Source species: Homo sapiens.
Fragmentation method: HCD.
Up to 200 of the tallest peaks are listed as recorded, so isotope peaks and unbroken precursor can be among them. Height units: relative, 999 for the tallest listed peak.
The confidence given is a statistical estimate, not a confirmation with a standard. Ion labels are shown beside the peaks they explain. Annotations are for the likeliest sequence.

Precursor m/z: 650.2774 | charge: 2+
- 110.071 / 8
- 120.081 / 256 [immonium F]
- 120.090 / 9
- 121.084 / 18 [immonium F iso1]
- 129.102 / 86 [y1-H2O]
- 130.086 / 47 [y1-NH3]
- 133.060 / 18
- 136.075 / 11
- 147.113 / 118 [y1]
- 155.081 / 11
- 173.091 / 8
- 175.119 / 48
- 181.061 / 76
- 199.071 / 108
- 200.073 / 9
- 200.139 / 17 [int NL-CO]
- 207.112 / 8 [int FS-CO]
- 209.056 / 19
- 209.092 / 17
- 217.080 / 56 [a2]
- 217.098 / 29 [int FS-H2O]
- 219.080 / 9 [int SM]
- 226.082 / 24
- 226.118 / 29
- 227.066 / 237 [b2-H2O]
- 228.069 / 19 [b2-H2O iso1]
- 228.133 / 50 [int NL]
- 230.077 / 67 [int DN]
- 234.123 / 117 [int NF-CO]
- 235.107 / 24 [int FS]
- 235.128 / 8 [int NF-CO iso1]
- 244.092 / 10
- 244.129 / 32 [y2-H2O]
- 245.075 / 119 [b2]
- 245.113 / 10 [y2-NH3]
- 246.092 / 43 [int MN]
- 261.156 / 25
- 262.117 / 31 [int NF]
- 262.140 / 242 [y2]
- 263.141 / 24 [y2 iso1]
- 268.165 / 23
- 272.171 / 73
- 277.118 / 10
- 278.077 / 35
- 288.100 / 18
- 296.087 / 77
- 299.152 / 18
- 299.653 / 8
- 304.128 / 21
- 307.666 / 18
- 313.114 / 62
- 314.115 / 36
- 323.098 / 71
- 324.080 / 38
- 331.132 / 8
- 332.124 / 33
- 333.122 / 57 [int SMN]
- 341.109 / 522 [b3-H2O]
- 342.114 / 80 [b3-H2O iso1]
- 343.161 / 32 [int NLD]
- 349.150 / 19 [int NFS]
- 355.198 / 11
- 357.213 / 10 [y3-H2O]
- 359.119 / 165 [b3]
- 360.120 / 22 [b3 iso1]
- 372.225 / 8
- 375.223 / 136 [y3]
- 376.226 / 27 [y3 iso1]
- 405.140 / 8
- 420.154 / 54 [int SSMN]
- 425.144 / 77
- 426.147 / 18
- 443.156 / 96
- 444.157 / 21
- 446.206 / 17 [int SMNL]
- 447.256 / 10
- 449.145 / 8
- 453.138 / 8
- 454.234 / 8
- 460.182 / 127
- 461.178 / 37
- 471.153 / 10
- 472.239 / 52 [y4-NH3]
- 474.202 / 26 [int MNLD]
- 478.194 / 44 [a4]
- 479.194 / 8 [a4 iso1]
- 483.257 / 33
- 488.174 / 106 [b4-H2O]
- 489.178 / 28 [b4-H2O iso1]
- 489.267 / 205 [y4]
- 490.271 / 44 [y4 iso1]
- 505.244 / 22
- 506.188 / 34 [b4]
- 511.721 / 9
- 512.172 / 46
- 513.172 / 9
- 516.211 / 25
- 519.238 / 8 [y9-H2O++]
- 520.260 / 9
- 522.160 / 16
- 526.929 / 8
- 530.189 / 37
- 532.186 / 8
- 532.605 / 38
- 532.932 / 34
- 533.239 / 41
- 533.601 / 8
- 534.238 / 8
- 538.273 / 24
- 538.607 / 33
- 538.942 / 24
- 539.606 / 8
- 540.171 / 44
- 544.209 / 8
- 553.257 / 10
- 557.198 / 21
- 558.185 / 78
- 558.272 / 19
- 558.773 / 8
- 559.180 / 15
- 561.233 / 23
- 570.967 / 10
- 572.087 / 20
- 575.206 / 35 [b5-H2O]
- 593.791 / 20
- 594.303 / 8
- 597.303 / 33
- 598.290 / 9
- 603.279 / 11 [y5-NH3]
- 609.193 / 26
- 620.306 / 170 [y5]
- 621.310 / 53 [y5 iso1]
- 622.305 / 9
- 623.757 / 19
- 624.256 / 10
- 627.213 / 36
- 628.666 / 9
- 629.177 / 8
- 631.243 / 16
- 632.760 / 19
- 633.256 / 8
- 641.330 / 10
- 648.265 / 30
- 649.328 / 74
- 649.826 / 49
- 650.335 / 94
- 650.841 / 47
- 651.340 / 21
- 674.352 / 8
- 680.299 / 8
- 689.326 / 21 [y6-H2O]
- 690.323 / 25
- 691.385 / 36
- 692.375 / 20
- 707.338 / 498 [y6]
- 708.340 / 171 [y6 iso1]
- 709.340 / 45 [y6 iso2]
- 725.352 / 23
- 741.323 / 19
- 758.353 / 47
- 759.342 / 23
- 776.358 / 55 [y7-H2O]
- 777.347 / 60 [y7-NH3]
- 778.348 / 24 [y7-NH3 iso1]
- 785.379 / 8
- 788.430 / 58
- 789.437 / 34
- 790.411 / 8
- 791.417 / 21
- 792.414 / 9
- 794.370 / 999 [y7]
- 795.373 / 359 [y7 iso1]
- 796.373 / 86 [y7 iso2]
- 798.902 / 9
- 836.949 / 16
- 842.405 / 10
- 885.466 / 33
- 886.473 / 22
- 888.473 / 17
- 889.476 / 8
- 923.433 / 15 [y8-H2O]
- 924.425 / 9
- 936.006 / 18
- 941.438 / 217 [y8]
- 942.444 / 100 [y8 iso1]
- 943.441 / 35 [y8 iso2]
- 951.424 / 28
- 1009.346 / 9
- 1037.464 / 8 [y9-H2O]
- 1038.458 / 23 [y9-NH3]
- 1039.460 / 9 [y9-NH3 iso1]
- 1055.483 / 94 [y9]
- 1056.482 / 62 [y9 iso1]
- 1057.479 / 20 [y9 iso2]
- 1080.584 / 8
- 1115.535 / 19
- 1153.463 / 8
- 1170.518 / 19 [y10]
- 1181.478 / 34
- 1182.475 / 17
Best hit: EDNFSSMNLDK
ID confidence: firm
Precursor mass error: -3.6 ppm
Matched intensity: 67%
Cleavages seen: 10 of 10
From protein: Inositol polyphosphate 5-phosphatase OCRL (OCRL, Q01968)
Position in protein: 152-162
Taxon: Homo sapiens
Precursor neutral mass: 1298.540 Da
Residues the ladder does not order: none